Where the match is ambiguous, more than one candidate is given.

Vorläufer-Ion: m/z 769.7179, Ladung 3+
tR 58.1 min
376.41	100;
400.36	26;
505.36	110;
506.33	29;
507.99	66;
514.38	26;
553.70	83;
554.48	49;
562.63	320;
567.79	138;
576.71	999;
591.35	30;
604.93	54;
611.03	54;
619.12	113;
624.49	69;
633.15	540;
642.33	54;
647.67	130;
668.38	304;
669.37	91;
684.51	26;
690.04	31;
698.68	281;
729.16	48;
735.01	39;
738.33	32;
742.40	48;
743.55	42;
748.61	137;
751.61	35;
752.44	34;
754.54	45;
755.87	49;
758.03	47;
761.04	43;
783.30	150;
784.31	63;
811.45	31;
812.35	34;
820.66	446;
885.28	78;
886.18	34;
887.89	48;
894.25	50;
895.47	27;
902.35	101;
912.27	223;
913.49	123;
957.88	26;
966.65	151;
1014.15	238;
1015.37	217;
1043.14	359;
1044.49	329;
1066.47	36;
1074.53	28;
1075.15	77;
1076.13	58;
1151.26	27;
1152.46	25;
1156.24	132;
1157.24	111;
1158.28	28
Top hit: [TMT6plex]-AVNQENEHLMEDYEK[TMT6plex]
Confidence: 99%
Modified residues: a TMT 6/10/11-plex tag on the N-terminus and a TMT 6/10/11-plex tag on K15; Chemical formula: C93[13C]8H157N23[15N]2O34S; Precursor mass error: +2.8 ppm; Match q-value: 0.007; Taxon: Homo sapiens; Neutral mass: 2306.132 Da; Order not fixed by the main ion series: A1-N3, E5-N6
Fragment ions: y(2)+ (505.36); y(2)+ iso1 (506.33); b(3)+ (514.38); b(8)++ (576.71); b(9)++ (633.15); b(4)+ (642.33); y(8)++ (647.67); y(3)+ (668.38); y(3)+ iso1 (669.37); b(10)++ (698.68); y(4)+ (783.30); y(4)+ iso1 (784.31); b(12)++ (820.66); b(6)+ (885.28); b(6)+ iso1 (886.18); b(13)++ (902.35); y(5)+ (912.27); b(14)++ (966.65); b(7)+ (1014.15); y(6)+ (1043.14); y(7)+ (1156.24); y(7)+ iso1 (1157.24)

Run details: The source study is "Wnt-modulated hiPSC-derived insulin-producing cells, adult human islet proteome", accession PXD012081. Taxonomy: Homo sapiens. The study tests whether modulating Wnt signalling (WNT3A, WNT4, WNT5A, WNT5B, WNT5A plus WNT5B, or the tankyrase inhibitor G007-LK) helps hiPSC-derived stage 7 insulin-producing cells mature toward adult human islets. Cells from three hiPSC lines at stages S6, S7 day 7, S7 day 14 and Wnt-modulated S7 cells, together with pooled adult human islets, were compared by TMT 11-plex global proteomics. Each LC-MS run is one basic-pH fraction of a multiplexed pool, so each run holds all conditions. The protease used was trypsin. Precursors were fragmented using CID; instrument: Orbitrap Fusion. Fragment masses are of low resolution, good to about 0.5 m/z.